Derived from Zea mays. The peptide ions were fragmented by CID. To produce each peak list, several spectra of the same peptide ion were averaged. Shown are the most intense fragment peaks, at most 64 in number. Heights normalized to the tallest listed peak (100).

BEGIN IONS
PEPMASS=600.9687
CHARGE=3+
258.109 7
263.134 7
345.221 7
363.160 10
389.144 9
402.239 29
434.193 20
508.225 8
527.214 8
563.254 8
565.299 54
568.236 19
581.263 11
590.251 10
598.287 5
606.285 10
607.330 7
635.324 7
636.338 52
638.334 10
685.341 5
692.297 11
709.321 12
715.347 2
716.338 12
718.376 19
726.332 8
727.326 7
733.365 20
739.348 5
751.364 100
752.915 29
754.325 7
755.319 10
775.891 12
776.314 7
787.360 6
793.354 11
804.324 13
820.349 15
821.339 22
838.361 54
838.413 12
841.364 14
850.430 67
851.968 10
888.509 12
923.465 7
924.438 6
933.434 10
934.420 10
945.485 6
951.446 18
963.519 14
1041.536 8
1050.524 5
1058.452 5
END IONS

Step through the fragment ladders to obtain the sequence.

With m/z 600.9687 and charge 3+, the precursor has a neutral mass of 1799.884 Da.

Here is the y series, read from the C-terminus and starting from water plus a proton (19.018):
y(n) 345.221: +326.203 = an open gap
y(n) 402.239: +57.018 = G
y(n) 565.299: +163.060 = Y
y(n) 636.338: +71.039 = A
y(n) 751.364: +115.026 = D
y(n) 850.430: +99.066 = V
y(n) 963.519: +113.089 = L/I
From: last y ion; to: whole peptide (MH+); difference: 837.37 = an open gap

b series, reading in from the N-terminus, initial value a proton (1.007):
b(n) 363.160: +362.153 = an open gap
b(n) 434.193: +71.033 = A
b(n) 581.263: +147.070 = F
b(n) 709.321: +128.058 = Q
b(n) 838.361: +129.040 = E
b(n) 951.446: +113.085 = L/I
b(n) 1050.524: +99.078 = V

These singly charged ions give only part of the sequence: <362.153>AFQELVDAYG<326.203>. Each L may be isoleucine.

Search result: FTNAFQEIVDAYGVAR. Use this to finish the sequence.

362.153: FTN, 362.159 by calculation
326.203: VAR, 326.207 by calculation
Its calculated mass is 1799.884 Da, and the precursor gives 1799.884.

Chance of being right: 99%
Assignments:
y3	345.221
y4	402.239
y5	565.299
y6	636.338
y7	751.364
y8	850.430
y9	963.519
b3	363.160
b4	434.193
b5	581.263
b6	709.321
b7	838.361
b8	951.446
b9	1050.524
y7-H2O	733.365
b5-H2O	563.254
b6-NH3	692.297
b7-H2O	820.349
b7-NH3	821.339
b8-H2O	933.434
b8-NH3	934.420
int. QE	258.109